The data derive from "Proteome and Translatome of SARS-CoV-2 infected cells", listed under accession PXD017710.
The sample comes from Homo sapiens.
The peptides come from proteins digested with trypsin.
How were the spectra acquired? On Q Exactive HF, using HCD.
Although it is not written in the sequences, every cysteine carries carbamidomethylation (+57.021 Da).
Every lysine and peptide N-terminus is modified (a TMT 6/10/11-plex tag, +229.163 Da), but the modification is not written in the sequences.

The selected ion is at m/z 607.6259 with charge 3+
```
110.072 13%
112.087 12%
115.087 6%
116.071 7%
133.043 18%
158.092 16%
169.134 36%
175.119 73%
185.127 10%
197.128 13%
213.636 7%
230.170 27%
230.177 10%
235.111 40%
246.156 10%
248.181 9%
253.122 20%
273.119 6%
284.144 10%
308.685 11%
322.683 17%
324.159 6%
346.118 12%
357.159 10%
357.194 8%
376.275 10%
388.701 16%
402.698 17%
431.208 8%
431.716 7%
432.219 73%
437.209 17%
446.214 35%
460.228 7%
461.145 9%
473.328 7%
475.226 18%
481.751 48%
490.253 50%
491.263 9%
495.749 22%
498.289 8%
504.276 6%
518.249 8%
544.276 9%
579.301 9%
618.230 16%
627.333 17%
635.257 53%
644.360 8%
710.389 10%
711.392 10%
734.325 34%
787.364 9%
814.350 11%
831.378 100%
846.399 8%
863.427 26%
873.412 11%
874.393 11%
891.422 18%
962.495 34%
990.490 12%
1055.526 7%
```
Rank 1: REECSVPVCGQDR
ID confidence: very strong, 99%
Other possibilities: none found
Mods: only the fixed ones | Molecular formula: C69[13C]4H122N23[15N]O26S2 | Monoisotopic mass: 1819.8508 Da | Mass error: +2.8 ppm | Bond coverage: 8 of 12 | Taxon: Bos taurus | Measured neutral mass: 1819.856 Da | Residues whose order the peaks leave open: R1-E3, G10-D12
Marked peaks: Imm-R-NH3 112.087, Imm-C(cam) 133.043, y(1)-NH3+ 158.092, internal VP-CO 169.134, y(1)+ 175.119, internal VP 197.128, intact tag 230.170, y(2)-NH3+ 273.119, b(3)++ 322.683, internal CGQ 346.118, internal PVC 357.159, b(4)++ 402.698, b(5)-H2O++ 437.209, b(5)++ 446.214, internal CGQD 461.145, y(4)+ 475.226, b(6)++ 495.749, b(2)-NH3+ 498.289, b(7)++ 544.276, y(5)-NH3+ 618.230, b(3)-NH3+ 627.333, y(5)+ 635.257, b(3)+ 644.360, y(6)+ 734.325, b(4)-NH3+ 787.364, y(7)-NH3+ 814.350, y(7)+ 831.378, a(5)+ 863.427, b(5)-H2O+ 873.412, b(5)-NH3+ 874.393, b(5)+ 891.422, a(6)+ 962.495, b(6)+ 990.490